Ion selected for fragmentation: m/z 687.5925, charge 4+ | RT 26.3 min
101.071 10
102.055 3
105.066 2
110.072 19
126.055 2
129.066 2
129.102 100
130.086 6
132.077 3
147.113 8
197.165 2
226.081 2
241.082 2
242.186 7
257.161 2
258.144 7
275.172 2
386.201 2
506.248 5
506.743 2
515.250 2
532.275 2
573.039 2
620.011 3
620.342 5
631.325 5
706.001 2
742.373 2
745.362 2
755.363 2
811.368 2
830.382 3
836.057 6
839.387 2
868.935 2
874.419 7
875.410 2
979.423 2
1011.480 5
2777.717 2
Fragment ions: {"Q immonium": 101.071, "E immonium": 102.055, "H immonium": 110.072, "y1-H2O": 129.102, "y1-NH3": 130.086, "y1": 147.113, "b2": 242.186, "y2-H2O": 257.161, "y2-NH3": 258.144, "y2": 275.172, "y3-H2O": 386.201, "y8^2": 506.248, "y4-NH3": 515.250, "y4": 532.275, "b18^3": 706.001, "y6-NH3": 742.373, "y14-NH3^2": 839.387, "y7": 874.419, "y8": 1011.480}
Call: LKNQSESHKQAQENLHDQVQEQK at M+1 - 35%; or LKN(deam)QSESHKQAQENLHDQVQEQK - 20%; or LKNQSESHKQ(deam)AQENLHDQVQEQK - 10%; or LKNQ(deam)SESHKQAQENLHDQVQEQK - 10%
Precursor neutral mass: 2746.341 Da (M+1 peak)

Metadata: Source species: Homo sapiens. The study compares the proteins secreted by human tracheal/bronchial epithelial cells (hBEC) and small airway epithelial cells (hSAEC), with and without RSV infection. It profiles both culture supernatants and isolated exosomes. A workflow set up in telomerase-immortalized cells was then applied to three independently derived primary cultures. The digest was prepared with trypsin. Fragmented by HCD.